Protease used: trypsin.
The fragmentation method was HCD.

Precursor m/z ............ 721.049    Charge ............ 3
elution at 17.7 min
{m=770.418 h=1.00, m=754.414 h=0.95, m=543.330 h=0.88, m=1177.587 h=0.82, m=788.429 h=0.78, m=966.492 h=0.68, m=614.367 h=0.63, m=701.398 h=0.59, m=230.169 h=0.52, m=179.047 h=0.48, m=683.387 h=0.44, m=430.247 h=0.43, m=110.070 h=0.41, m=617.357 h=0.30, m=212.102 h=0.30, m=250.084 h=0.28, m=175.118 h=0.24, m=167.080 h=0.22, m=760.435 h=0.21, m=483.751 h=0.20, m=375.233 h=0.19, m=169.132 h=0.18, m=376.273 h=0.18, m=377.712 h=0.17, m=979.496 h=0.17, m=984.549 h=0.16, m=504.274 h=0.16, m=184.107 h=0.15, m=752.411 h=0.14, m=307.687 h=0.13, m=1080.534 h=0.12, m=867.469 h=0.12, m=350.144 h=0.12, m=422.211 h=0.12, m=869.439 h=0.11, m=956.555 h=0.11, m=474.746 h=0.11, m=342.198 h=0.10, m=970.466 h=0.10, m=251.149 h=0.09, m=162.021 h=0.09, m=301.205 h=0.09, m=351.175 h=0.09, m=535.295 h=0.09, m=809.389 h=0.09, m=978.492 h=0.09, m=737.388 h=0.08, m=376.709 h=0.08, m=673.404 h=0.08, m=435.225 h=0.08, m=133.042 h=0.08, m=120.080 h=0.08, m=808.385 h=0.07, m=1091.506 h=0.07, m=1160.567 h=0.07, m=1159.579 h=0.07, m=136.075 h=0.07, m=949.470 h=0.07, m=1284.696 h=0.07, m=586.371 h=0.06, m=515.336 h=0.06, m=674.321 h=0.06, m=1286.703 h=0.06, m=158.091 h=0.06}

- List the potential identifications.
  1. (tmt)-AELASSPVPNPDHLESLR: 99%

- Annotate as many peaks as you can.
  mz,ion
110.070,imm H
158.091,y1-NH3
175.118,y1
184.107,PN-CO internal
212.102,PN internal
230.169,tag ion
251.149,HL internal
301.205,b1
350.144,PDH internal
375.233,y3
377.712,y6²⁺
430.247,b2
435.225,y7²⁺
474.746,y8-H2O²⁺
483.751,y8²⁺
504.274,y4
515.336,a3
543.330,b3
586.371,a4
614.367,b4
617.357,y5
673.404,a5
674.321,PNPDHL internal
683.387,b5-H2O
701.398,b5
737.388,y6-NH3
754.414,y6
760.435,a6
770.418,b6-H2O
788.429,b6
867.469,b7-H2O
869.439,y7
949.470,y8-NH3
956.555,a8
966.492,y8
984.549,b8
1080.534,y9
1159.579,y10-H2O
1160.567,y10-NH3
1177.587,y10

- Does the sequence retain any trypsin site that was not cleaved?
  None present.